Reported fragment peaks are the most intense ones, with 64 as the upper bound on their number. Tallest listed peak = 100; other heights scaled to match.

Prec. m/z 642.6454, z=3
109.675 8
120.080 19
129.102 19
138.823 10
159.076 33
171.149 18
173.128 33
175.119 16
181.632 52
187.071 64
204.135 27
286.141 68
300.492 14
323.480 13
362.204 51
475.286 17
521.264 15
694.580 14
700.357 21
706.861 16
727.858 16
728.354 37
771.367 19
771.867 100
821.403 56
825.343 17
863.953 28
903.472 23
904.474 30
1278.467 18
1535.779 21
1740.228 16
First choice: DAVVSGGGGWHGQGWLGTGK 90%
Mods: none; Monoisotopic mass: 1924.9180 Da; Precursor error: -1.9 ppm; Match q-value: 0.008; Organism: Arabidopsis thaliana; Observed mass: 1924.914 Da; Stretches of unproven order: D1-A2, G6-H11, G12-W15, G17-T18, G19-K20
Peak assignments:
129.102 → y1-H2O
159.076 → a2
187.071 → b2
204.135 → y2
286.141 → b3
362.204 → y4
475.286 → y5
727.858 → y15++
771.367 → y16++
903.472 → y9

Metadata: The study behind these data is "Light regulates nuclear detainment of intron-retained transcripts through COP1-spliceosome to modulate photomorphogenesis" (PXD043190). Origin (species): Arabidopsis thaliana. Experimental condition: genotype: DCS3 overexpression (HA tag); treatment: immunoprecipitation bait DCS3 (HA tag). Digestion: trypsin. Mass spectrometer: Orbitrap Fusion. Fragmentation method: HCD.